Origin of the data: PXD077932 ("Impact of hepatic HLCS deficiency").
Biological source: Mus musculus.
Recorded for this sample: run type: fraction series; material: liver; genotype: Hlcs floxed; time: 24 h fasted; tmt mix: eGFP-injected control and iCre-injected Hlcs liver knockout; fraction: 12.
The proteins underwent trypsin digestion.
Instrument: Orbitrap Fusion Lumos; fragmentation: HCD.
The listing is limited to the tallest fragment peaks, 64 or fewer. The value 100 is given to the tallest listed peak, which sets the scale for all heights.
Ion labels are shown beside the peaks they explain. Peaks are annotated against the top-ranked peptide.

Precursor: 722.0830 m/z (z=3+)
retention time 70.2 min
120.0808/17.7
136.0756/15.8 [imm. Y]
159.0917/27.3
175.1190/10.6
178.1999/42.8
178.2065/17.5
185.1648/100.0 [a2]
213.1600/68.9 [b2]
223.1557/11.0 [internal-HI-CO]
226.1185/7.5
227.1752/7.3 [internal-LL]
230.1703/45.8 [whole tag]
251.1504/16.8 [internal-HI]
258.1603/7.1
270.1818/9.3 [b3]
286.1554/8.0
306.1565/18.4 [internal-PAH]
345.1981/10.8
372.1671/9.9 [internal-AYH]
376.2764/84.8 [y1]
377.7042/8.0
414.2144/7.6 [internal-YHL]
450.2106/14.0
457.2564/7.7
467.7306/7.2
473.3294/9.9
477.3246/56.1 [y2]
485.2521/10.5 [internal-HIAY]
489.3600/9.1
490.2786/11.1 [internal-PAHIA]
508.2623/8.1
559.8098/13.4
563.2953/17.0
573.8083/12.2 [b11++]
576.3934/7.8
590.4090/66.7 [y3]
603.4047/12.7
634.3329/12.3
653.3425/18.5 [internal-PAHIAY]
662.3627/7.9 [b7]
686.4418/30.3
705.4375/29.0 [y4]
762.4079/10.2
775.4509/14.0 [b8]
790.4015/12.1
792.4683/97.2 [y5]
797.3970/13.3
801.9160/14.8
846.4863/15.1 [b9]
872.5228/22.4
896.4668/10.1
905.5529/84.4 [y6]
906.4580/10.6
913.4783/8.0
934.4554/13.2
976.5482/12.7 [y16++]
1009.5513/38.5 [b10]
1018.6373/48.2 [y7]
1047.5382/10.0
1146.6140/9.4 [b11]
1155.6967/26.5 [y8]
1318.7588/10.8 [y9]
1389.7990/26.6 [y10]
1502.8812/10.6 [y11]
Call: LVGSPAHIAYHLLSDLTK(+229.16)
Match probability: 0.99
PTMs: a TMT 6/10/11-plex tag on K18; Intensity explained: 70%; Backbone bonds with an ion: 13 of 17; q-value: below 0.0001; Protein: Acetyl-coenzyme A thioesterase (Acot12, Q9DBK0); Position in protein: 396-413; Protein's organism: Mus musculus; Measured neutral mass: 2163.227 Da